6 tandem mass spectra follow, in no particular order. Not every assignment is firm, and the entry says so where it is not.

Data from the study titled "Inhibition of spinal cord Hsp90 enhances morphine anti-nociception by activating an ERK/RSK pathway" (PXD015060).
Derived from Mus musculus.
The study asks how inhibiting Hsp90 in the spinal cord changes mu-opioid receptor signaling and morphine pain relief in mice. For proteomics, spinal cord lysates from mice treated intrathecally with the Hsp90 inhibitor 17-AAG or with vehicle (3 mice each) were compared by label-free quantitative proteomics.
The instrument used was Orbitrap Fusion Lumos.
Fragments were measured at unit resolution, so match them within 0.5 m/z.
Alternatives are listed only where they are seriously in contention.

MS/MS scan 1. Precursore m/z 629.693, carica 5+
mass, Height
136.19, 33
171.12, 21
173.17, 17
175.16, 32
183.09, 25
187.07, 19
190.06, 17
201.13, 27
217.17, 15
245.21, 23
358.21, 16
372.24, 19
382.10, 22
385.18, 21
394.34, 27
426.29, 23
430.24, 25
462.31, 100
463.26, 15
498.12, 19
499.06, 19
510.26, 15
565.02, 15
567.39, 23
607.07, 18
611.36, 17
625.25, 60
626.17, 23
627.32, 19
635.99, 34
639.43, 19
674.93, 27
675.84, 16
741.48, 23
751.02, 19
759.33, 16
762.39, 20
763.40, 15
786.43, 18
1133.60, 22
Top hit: no peptide assigned

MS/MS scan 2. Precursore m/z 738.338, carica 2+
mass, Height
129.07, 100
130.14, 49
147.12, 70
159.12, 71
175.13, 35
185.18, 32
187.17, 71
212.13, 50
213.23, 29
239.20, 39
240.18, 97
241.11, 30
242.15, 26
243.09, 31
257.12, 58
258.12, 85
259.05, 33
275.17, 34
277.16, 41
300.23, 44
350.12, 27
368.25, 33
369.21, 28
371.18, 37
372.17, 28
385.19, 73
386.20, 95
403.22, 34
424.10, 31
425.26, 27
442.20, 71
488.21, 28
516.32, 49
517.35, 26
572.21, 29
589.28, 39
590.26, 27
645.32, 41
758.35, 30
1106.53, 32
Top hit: [-17.0265]-QQSDM[+15.9949]ELEIQQK (very strong)
Modified residues: cyclisation to pyroglutamate on the N-terminus and oxidation on M5 | Formula: C60H98N16O25S | Calculated monoisotopic mass: 1474.6610 Da | Residues whose order the peaks leave open: Q1-Q2, S3-D4
Assigned peaks:
y1-H2O: 129.07
y1: 147.12
a2: 212.13
b2: 240.18
y2-H2O: 257.12
y2: 275.17
y3-H2O: 385.19
y3: 403.22
b4-H2O: 424.10
b4: 442.20
y4: 516.32
b5-NH3: 572.21
b5: 589.28
y5: 645.32
y6: 758.35

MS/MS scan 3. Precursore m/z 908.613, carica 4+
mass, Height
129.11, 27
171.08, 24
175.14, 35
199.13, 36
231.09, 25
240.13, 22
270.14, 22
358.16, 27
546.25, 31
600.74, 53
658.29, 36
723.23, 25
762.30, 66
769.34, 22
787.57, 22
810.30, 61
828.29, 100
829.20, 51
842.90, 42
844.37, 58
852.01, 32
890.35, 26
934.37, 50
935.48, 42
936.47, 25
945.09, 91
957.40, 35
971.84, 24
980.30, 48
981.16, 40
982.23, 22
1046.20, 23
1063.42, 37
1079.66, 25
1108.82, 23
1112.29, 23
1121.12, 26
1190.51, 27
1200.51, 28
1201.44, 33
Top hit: unassigned

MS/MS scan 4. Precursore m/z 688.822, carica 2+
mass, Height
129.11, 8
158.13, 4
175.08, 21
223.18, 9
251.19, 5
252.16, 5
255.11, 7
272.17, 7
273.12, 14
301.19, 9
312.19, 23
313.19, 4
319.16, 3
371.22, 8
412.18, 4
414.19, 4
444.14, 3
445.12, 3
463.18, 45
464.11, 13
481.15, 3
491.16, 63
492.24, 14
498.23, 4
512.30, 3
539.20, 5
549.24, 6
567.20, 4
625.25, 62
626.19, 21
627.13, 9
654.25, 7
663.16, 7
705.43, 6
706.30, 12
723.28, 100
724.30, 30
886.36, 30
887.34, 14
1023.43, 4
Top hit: [-18.0106]-EELHYPQGEHR (very strong)
Modified residues: dehydration on the N-terminus | Formula: C60H85N19O19 | Calculated monoisotopic mass: 1375.6269 Da | Residues whose order the peaks leave open: E1-L3, P6-Q7, G8-E9
Assigned peaks:
y1-NH3: 158.13
y1: 175.08
y2: 312.19
a4: 463.18
y4-NH3: 481.15
b4: 491.16
b4 M+1: 492.24
y4: 498.23
y8 2+: 512.30
b5: 654.25
y6-H2O: 705.43
y6-NH3: 706.30
y6: 723.28
y6 M+1: 724.30
y7: 886.36
y7 M+1: 887.34
y8: 1023.43

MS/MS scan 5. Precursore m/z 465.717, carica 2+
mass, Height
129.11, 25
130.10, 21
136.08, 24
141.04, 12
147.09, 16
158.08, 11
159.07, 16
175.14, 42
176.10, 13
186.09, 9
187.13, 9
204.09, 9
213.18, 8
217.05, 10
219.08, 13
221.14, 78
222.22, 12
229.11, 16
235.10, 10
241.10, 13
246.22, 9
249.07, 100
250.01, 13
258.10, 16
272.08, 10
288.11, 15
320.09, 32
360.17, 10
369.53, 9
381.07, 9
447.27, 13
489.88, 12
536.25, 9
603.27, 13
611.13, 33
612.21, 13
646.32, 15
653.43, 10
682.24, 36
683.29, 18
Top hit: [-17.0265]-QHAFSMAR (very strong)
Modified residues: ammonia loss on the N-terminus | Formula: C40H59N13O11S | Calculated monoisotopic mass: 929.4178 Da | Residues whose order the peaks leave open: Q1-H2, F4-M6
Assigned peaks:
y1-NH3: 158.08
y1: 175.14
a2: 221.14
y2-NH3: 229.11
y2: 246.22
b2: 249.07
b3: 320.09
y3-NH3: 360.17
b5-H2O: 536.25
y5: 611.13
y5 M+1: 612.21
y6: 682.24
y6 M+1: 683.29

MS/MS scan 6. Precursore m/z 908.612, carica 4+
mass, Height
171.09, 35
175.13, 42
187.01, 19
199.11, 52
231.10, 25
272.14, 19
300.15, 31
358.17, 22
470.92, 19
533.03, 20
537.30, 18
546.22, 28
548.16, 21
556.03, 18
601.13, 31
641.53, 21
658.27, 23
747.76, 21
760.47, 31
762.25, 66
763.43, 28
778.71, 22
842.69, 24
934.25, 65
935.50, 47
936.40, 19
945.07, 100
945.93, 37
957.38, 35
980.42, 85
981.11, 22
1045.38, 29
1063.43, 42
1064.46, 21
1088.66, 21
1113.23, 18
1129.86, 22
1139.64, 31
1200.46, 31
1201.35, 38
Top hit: no peptide assigned